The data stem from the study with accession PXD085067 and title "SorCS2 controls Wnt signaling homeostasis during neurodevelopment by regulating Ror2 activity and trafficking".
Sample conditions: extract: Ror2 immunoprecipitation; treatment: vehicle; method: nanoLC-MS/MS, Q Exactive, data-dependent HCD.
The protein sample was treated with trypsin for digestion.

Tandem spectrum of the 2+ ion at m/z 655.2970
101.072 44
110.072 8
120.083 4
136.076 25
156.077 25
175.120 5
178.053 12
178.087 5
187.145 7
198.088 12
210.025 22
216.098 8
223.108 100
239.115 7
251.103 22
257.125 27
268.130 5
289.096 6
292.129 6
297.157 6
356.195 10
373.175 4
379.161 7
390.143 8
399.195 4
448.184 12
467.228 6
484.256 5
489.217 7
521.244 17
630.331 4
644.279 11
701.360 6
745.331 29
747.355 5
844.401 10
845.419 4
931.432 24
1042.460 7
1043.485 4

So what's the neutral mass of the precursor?
Taking the proton mass 1.00728 off the m/z and then multiplying by 2 gives 1308.579 Da.

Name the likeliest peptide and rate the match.
SYQSVTC(+57.02)QVTH (99%)

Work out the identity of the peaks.
223.108: a_2, 101.072: Q immonium, 745.331: y_6, 257.125: y_2, 156.077: y_1, 136.076: Y immonium, 931.432: y_8, 251.103: b_2, 521.244: y_9-H2O^2, 198.088: internal-QS-H2O, 448.184: b_4-H2O, 644.279: y_5, 356.195: y_3, 844.401: y_7, 110.072: H immonium, 390.143: internal-TC(+57.02)Q, 216.098: internal-QS, 239.115: y_2-H2O, 1042.460: y_9-NH3, 379.161: b_3, 489.217: internal-VTC(+57.02)Q, 292.129: internal-YQ, 289.096: internal-C(+57.02)Q, 467.228: y_4-NH3, 484.256: y_4

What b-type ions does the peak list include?
b2 and b3.